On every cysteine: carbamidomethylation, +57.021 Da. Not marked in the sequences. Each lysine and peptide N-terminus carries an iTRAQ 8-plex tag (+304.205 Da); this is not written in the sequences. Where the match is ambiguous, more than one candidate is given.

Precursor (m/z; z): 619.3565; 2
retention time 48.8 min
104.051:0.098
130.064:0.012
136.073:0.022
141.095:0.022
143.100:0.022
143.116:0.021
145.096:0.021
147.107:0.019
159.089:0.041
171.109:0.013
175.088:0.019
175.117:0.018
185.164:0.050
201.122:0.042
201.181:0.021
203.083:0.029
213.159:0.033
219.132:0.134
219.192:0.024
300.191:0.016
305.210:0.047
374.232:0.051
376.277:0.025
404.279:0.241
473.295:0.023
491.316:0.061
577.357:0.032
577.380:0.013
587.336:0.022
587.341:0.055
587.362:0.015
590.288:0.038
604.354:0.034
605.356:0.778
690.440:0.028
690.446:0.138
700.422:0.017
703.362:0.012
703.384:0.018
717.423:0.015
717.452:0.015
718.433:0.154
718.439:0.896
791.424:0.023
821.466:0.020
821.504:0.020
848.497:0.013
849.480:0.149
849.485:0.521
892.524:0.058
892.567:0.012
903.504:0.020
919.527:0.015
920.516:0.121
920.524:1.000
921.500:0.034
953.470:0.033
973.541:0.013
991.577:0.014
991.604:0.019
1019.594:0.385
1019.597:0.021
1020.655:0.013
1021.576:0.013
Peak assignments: 219.132 = y2, 404.279 = b1, 491.316 = b2, 605.356 = b3, 718.439 = b4, 849.480 = b5, 920.516 = b6, 1019.594 = b7, 201.122 = y2-18, 300.191 = y3-18, 473.295 = b2-18, 587.341 = b3-18, 700.422 = b4-18, 577.357 = a3, 690.446 = a4, 892.524 = a6, 185.164 = int. VL-28, 203.083 = int. MA, 213.159 = int. VL, 104.051 = immonium M, 305.210 = whole tag
Best match: VSNIMAVLS
ID confidence: 99%
PTMs: only the fixed ones | Elemental formula: C47[13C]7H96N13[15N]O16S | Theoretical neutral mass: 1236.7055 Da | Precursor error: -5.7 ppm | Intensity explained: 57% | Backbone bonds with an ion: 7 of 8 | Protein match: 20 kDa chaperonin, chloroplastic (Ahy_A03g013724, A0A445DW27) | Protein's organism: Arachis hypogaea | Order not fixed by the main ion series: L8-S9

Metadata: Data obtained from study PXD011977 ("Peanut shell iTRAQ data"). Sample source (organism): Arachis hypogaea. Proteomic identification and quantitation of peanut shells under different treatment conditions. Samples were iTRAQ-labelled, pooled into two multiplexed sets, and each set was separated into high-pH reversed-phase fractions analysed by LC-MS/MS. Recorded for this sample: run type: fraction series; material: shell; extract: high-pH reversed-phase peptide fraction; itraq channels: mixed treatment conditions. Cleavage enzyme: trypsin. What were the spectra measured on? TripleTOF 5600.